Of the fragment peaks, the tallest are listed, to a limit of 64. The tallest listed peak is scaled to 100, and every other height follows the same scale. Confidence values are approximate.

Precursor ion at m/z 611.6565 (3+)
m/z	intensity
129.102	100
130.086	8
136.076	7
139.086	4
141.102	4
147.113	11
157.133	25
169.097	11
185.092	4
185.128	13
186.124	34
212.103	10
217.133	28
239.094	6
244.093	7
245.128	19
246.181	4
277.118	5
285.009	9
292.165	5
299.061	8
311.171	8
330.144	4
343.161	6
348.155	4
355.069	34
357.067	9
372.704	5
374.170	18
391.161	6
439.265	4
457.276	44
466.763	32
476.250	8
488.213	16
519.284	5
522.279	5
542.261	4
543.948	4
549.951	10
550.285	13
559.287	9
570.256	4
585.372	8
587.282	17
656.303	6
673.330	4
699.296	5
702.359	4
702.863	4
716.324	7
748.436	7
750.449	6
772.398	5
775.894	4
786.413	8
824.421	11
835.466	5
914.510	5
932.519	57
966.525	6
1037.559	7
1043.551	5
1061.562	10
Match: GKPFENVEPSYKPNVK
Confidence: very strong
Modifications: none
Theoretical neutral mass: 1831.9468 Da
Matched intensity: 69%
Bond coverage: 13 of 15
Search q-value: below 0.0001
From protein: FAD dependent oxidoreductase (VSAL_I1514, B6EL99)
Observed mass: 1831.948 Da
Peak assignments: 129.102 (y1-H2O) | 130.086 (y1-NH3) | 136.076 (Imm-Y) | 147.113 (y1) | 169.097 (b2-NH3) | 186.124 (b2) | 246.181 (y2) | 311.171 (internal PNV) | 330.144 (internal PSY-H2O) | 343.161 (internal ENV) | 348.155 (internal PSY) | 374.170 (internal PFE) | 391.161 (internal FEN) | 439.265 (y4-H2O) | 457.276 (y4) | 466.763 (y8++) | 476.250 (internal PSYK) | 488.213 (internal PFEN) | 522.279 (y9-H2O++) | 542.261 (b5-NH3) | 549.951 (y14+++) | 550.285 (y14+++ isotope) | 559.287 (b5) | 585.372 (y5) | 587.282 (internal PFENV) | 656.303 (b6-NH3) | 673.330 (b6) | 702.359 (y12++) | 702.863 (y12++ isotope) | 716.324 (internal PFENVE) | 748.436 (y6) | 772.398 (b7) | 775.894 (y13++) | 824.421 (y14++) | 835.466 (y7) | 914.510 (y8-H2O) | 932.519 (y8) | 1043.551 (y9-H2O) | 1061.562 (y9)

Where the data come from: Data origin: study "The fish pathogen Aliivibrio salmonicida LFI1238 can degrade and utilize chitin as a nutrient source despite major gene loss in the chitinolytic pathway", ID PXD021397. The sample was prepared from Aliivibrio salmonicida LFI1238. Experimental condition: strain: LFI1238; medium: minimal medium with 1% beta-chitin as sole carbon source; time: mid-exponential phase. Peptides were generated by digestion with trypsin. Acquired on Q Exactive with HCD.